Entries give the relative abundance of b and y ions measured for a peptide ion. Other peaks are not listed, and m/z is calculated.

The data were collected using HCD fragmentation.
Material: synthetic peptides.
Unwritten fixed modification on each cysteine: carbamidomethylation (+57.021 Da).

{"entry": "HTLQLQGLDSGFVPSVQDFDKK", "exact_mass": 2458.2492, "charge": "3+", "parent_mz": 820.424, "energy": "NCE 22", "peakList": [[239.114, 1428, "b2"], [275.208, 1428, "y2"], [532.275, 10000, "y9++"], [581.809, 1428, "y10++"], [649.330, 4285, "b12++"], [698.865, 2856, "b13++"], [1063.542, 10000, "y9"], [1150.585, 1428, "b11"], [1297.654, 2856, "b12"], [1396.722, 2856, "b13"]]}

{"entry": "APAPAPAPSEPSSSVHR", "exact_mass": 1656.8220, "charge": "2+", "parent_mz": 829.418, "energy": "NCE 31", "peakList": [[169.097, 4658, "b2"], [175.119, 959, "y1"], [240.134, 3425, "b3"], [312.178, 274, "y2"], [337.187, 4658, "b4"], [408.224, 3835, "b5"], [411.246, 137, "y3"], [505.277, 548, "b6"], [541.765, 6851, "y10++"], [576.314, 1233, "b7"], [577.283, 822, "y11++"], [625.810, 7671, "y12++"], [661.328, 1370, "y13++"], [709.855, 7808, "y14++"], [745.373, 1781, "y15++"], [769.395, 4521, "y7"], [793.900, 1644, "y16++"], [889.441, 411, "b10"], [898.438, 548, "y8"], [985.470, 822, "y9"], [1082.522, 9863, "y10"], [1153.560, 1370, "y11"], [1250.612, 10000, "y12"], [1321.650, 1233, "y13"], [1418.702, 1918, "y14"], [1489.739, 1506, "y15"]]}

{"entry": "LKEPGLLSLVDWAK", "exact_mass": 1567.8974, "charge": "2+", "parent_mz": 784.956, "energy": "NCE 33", "peakList": [[147.113, 1000, "y1"], [218.150, 1000, "y2"], [242.186, 6201, "b2"], [371.229, 10000, "b3"], [404.229, 1899, "y3"], [468.282, 500, "b4"], [519.256, 1600, "y4"], [525.303, 300, "b5"], [599.845, 1899, "y11++"], [618.325, 1200, "y5"], [638.387, 300, "b6"], [664.366, 200, "y12++"], [728.414, 800, "y13++"], [731.409, 900, "y6"], [751.471, 300, "b7"], [818.441, 3401, "y7"], [931.525, 2300, "y8"], [1044.609, 400, "y9"], [1050.656, 100, "b10"], [1101.630, 1000, "y10"], [1165.683, 300, "b11"], [1198.683, 9800, "y11"], [1327.726, 2000, "y12"], [1422.799, 100, "b13"]]}

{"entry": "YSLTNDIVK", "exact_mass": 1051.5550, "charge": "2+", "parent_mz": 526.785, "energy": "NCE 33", "peakList": [[147.113, 1500, "y1"], [246.181, 1600, "y2"], [251.103, 4600, "b2"], [359.265, 900, "y3"], [401.737, 400, "y7++"], [465.234, 100, "b4"], [474.292, 700, "y4"], [588.335, 2200, "y5"], [689.383, 8398, "y6"], [694.304, 100, "b6"], [802.467, 9502, "y7"], [889.499, 10000, "y8"]]}

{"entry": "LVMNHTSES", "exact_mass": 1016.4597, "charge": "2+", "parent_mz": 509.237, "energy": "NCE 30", "peakList": [[106.050, 3201, "y1"], [213.160, 6401, "b2"], [235.092, 400, "y2"], [560.231, 2000, "y5"], [595.302, 700, "b5"], [674.274, 1300, "y6"], [696.350, 800, "b6"], [783.382, 500, "b7"], [805.315, 10000, "y7"], [904.383, 2700, "y8"], [912.424, 900, "b8"]]}

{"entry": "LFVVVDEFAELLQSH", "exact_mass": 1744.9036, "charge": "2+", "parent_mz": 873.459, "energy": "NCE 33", "peakList": [[156.077, 4600, "y1"], [243.109, 2300, "y2"], [261.160, 10000, "b2"], [360.228, 7700, "b3"], [371.167, 1300, "y3"], [459.297, 1801, "b4"], [484.251, 1801, "y4"], [597.336, 900, "y5"], [726.378, 600, "y6"], [797.415, 800, "y7"], [944.484, 1100, "y8"], [1073.526, 800, "y9"], [1188.553, 3301, "y10"], [1287.622, 2600, "y11"], [1386.690, 1000, "y12"]]}

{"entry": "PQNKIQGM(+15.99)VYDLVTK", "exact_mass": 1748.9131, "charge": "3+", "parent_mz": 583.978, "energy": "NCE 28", "peakList": [[147.113, 5000, "y1"], [226.119, 7500, "b2"], [248.160, 8750, "y2"], [457.232, 2500, "b8++"], [460.313, 3750, "y4"], [468.257, 1250, "b4"], [506.766, 1250, "b9++"], [581.341, 1250, "b5"], [645.811, 8750, "b11++"], [702.353, 3750, "b12++"], [705.887, 1250, "y12++"], [738.403, 7500, "y6"], [762.908, 10000, "y13++"], [826.937, 6250, "y14++"], [837.472, 3750, "y7"], [1041.529, 3750, "y9"]]}

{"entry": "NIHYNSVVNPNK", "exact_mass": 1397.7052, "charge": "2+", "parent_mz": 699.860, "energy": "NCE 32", "peakList": [[147.113, 1200, "y1"], [228.134, 600, "b2"], [261.156, 1600, "y2"], [358.208, 10000, "y3"], [365.193, 6401, "b3"], [414.704, 200, "b7++"], [472.251, 3701, "y4"], [528.257, 2000, "b4"], [569.786, 200, "b10++"], [571.320, 1700, "y5"], [586.296, 9702, "y10++"], [642.299, 1200, "b5"], [642.838, 600, "y11++"], [670.388, 500, "y6"], [729.331, 1600, "b6"], [757.420, 1300, "y7"], [828.400, 1700, "b7"], [871.463, 3501, "y8"], [927.468, 2300, "b8"], [1034.526, 5298, "y9"], [1041.511, 2400, "b9"], [1171.585, 2300, "y10"], [1252.607, 100, "b11"]]}

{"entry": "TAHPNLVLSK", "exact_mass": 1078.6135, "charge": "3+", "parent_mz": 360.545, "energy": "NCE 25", "peakList": [[147.113, 3201, "y1"], [173.092, 300, "b2"], [174.118, 400, "y3++"], [223.652, 400, "y4++"], [234.145, 7002, "y2"], [261.127, 800, "b5++"], [310.151, 3601, "b3"], [317.669, 500, "b6++"], [347.229, 10000, "y3"], [385.742, 1300, "y7++"], [446.297, 3201, "y4"], [454.272, 800, "y8++"], [489.790, 1100, "y9++"], [521.247, 4800, "b5"], [559.381, 600, "y5"], [634.331, 6401, "b6"], [673.424, 500, "y6"], [733.399, 500, "b7"], [770.477, 2600, "y7"]]}

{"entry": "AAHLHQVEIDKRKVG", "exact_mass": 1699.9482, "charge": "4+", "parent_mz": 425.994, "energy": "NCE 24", "peakList": [[143.081, 300, "b2"], [265.645, 500, "b5++"], [280.140, 400, "b3"], [294.203, 10000, "y5++"], [329.675, 800, "b6++"], [379.209, 400, "b7++"], [391.231, 300, "y10+++"], [393.224, 200, "b4"], [436.918, 300, "y11+++"], [443.730, 1400, "b8++"], [472.780, 1000, "y8++"], [474.612, 900, "y12+++"], [500.272, 300, "b9++"], [520.299, 5801, "y13+++"], [522.314, 1100, "y9++"], [530.283, 500, "b5"], [543.978, 1300, "y14+++"], [557.786, 3799, "b10++"], [586.343, 600, "y10++"], [654.873, 300, "y11++"], [658.342, 200, "b6"], [711.415, 200, "y12++"], [757.410, 200, "b7"], [886.453, 200, "b8"]]}

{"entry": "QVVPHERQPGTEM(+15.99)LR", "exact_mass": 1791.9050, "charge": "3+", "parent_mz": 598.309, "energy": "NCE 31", "peakList": [[175.119, 400, "y1"], [228.134, 1801, "b2"], [327.203, 600, "b3"], [410.205, 300, "y7++"], [552.285, 600, "y9++"], [616.806, 700, "y10++"], [685.336, 1300, "y11++"], [733.862, 10000, "y12++"], [783.396, 3701, "y13++"], [819.403, 500, "y7"], [832.930, 400, "y14++"]]}

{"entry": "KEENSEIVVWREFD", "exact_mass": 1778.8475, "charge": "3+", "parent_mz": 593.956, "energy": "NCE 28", "peakList": [[134.045, 1400, "y1"], [281.113, 300, "y2"], [359.156, 800, "b6++"], [376.672, 500, "y5++"], [415.698, 700, "b7++"], [426.206, 1500, "y6++"], [465.232, 700, "b8++"], [475.740, 300, "y7++"], [566.257, 1899, "y4"], [588.262, 500, "b5"], [685.857, 500, "b11++"], [717.305, 5498, "b6"], [750.378, 1700, "b12++"], [752.336, 10000, "y5"], [823.912, 800, "b13++"], [830.389, 8599, "b7"], [851.405, 8301, "y6"], [929.457, 3999, "b8"], [950.473, 3000, "y7"], [1028.526, 600, "b9"], [1063.557, 400, "y8"]]}

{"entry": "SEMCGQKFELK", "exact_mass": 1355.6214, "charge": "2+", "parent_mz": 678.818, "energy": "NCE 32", "peakList": [[147.113, 4600, "y1"], [217.082, 10000, "b2"], [260.197, 5098, "y2"], [348.122, 1400, "b3"], [389.239, 900, "y3"], [505.260, 3000, "y8++"], [508.153, 500, "b4"], [536.308, 2100, "y4"], [549.223, 100, "b9++"], [565.174, 200, "b5"], [570.781, 5498, "y9++"], [635.302, 800, "y10++"], [664.403, 1600, "y5"], [693.233, 600, "b6"], [792.461, 500, "y6"], [821.328, 200, "b7"], [849.483, 3999, "y7"], [968.396, 800, "b8"], [1009.514, 3701, "y8"], [1097.439, 2000, "b9"], [1140.554, 2500, "y9"], [1210.523, 600, "b10"]]}

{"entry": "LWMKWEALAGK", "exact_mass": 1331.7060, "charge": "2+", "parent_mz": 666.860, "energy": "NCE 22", "peakList": [[147.113, 1100, "y1"], [204.134, 2900, "y2"], [275.171, 2300, "y3"], [300.171, 10000, "b2"], [388.255, 700, "y4"], [431.211, 1500, "b3"], [459.293, 1400, "y5"], [517.279, 4800, "y9++"], [559.306, 1200, "b4"], [565.297, 400, "b9++"], [588.335, 1801, "y6"], [593.807, 500, "b10++"], [610.318, 5601, "y10++"], [745.385, 900, "b5"], [774.414, 7300, "y7"], [874.428, 1100, "b6"], [902.509, 4199, "y8"], [945.465, 400, "b7"], [1033.550, 7998, "y9"], [1058.549, 1100, "b8"], [1129.586, 1801, "b9"], [1186.608, 900, "b10"]]}